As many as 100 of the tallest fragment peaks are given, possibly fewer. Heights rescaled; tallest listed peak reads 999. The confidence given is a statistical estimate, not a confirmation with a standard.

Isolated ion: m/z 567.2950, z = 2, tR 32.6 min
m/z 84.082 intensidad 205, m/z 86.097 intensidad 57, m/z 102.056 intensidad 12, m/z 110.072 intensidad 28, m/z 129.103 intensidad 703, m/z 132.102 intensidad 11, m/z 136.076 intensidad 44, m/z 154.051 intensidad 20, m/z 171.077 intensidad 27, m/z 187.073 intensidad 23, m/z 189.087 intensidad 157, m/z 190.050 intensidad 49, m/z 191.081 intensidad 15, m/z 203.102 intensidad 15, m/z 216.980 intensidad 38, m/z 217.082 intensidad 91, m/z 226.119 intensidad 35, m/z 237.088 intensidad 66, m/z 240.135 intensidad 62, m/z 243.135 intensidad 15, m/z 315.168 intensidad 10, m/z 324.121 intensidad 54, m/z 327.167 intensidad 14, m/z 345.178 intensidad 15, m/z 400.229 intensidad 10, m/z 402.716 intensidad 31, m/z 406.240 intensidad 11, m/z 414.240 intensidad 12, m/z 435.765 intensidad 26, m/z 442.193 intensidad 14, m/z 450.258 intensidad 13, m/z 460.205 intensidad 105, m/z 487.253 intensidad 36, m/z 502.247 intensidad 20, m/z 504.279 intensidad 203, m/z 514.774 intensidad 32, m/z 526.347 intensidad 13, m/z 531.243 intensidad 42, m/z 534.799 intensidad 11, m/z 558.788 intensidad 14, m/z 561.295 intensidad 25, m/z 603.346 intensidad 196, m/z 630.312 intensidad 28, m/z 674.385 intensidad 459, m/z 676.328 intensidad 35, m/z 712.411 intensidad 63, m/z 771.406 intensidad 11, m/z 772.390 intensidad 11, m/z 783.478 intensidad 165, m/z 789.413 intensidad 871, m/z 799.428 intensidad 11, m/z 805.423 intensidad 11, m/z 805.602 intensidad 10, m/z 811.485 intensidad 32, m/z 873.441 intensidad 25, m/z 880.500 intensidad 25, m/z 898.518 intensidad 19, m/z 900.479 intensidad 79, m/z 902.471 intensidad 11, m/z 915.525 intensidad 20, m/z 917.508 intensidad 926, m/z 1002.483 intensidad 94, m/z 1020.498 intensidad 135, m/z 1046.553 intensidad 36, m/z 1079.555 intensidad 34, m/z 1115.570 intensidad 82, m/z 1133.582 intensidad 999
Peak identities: y1 132.102, y4 504.279, y5 603.346, y6 674.385, y7 789.413, y8 917.508, y9 1046.553, b2 217.082, b3 345.178, b4 460.205, b5 531.243, b6 630.312, b8 873.441, b9 1002.483, y2-H2O 243.135, y4-NH3 487.253, y7-H2O 771.406, y7-NH3 772.390, y8-NH3 900.479, y9-H2O++ 514.774, b3-H2O 327.167, b4-H2O 442.193, a2 189.087, parent-NH3++ 558.788, parent 1133.582, int(DA) 187.073, int(KDA) 315.168, imm. K-NH3 84.082, imm. L/I 86.097, imm. E 102.056
Possible sequences:
  SEKDAVSREI (confidence 0.99)
Formula: C46H80N14O19
Theoretical neutral mass: 1132.5724 Da
Mass error: +2.7 ppm
Share of listed intensity explained: 71%
Bonds covered: 8 of 9
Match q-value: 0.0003
Source protein: E3 ubiquitin-protein ligase TRIP12 (TRIP12, Q14669)

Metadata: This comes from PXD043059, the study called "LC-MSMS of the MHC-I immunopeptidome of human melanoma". The sample under study is from Homo sapiens. Sample conditions: extract: MHC class I immunoprecipitated peptides. Protease: none. Which instrument? orbitrap.